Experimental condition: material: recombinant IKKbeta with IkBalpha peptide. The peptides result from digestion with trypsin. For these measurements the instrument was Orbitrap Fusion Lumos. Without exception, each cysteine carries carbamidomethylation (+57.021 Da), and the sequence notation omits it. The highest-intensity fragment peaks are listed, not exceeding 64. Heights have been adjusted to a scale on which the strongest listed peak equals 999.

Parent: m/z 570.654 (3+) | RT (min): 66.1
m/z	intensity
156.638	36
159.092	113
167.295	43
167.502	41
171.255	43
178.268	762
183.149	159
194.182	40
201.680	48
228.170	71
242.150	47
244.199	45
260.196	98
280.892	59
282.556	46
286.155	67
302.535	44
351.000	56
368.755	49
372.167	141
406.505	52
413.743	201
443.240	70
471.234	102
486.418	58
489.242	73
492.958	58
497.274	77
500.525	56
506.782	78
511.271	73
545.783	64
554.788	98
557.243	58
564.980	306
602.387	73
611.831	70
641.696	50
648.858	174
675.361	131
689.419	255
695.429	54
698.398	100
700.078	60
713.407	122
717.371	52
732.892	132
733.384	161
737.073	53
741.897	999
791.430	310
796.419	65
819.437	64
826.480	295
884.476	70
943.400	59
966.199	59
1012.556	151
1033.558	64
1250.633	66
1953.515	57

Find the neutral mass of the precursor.
Result 1708.940 Da; calc: (m/z − 1.00728) × 3.

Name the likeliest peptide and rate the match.
KVWGQVWHSIQTLK
Estimated confidence: 99%
Alternatives: none close

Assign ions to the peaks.
159.092 (immonium W); 228.170 (b2); 242.150 (internal IQ); 260.196 (y2); 286.155 (internal VW); 372.167 (internal WGQ); 413.743 (y7²⁺); 471.234 (internal VWGQ); 506.782 (y8²⁺); 511.271 (b8²⁺); 545.783 (b9-H2O²⁺); 554.788 (b9²⁺); 564.980 (prec-NH3³⁺); 602.387 (y5); 611.831 (y10-NH3²⁺); 648.858 (y11²⁺); 675.361 (b11²⁺); 689.419 (y6); 698.398 (b6); 717.371 (b12-NH3²⁺); 732.892 (y12-H2O²⁺); 733.384 (y12-NH3²⁺); 741.897 (y12²⁺); 791.430 (y13²⁺); 826.480 (y7); 884.476 (b7); 1012.556 (y8)